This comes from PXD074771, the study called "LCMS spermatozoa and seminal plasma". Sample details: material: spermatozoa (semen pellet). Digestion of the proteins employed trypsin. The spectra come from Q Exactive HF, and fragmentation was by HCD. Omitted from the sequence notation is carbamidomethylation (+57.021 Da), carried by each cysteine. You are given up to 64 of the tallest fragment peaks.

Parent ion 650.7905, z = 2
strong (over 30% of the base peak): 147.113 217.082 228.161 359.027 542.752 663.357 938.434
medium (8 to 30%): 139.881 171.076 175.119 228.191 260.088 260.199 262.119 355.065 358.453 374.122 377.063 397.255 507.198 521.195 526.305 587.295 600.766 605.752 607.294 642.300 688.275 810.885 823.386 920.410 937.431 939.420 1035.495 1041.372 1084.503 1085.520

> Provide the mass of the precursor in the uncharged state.
1299.566 Da = 2 × (m/z − 1.00728).

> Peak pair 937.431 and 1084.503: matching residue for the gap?
The distance between the peaks is 147.072, which fits the residue mass of phenylalanine (F), 147.068.

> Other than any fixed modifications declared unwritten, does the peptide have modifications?
No modification to report.

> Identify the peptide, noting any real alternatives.
TDFNCHEHLK (prob. 0.99)

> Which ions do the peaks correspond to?
147.113 -> y(1), 260.199 -> y(2), 397.255 -> y(3), 663.357 -> y(5), 823.386 -> y(6), 937.431 -> y(7), 1084.503 -> y(8), 542.752 -> y(8)^2, 217.082 -> b(2), 1041.372 -> b(8), 521.195 -> b(8)^2, 920.410 -> y(7)-NH3, 938.434 -> y(7)+i

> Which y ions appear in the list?
y1, y2, y3, y5, y6, y7 and y8.

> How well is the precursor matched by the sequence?
-0.1 ppm, based on a calculated m/z of 650.7906.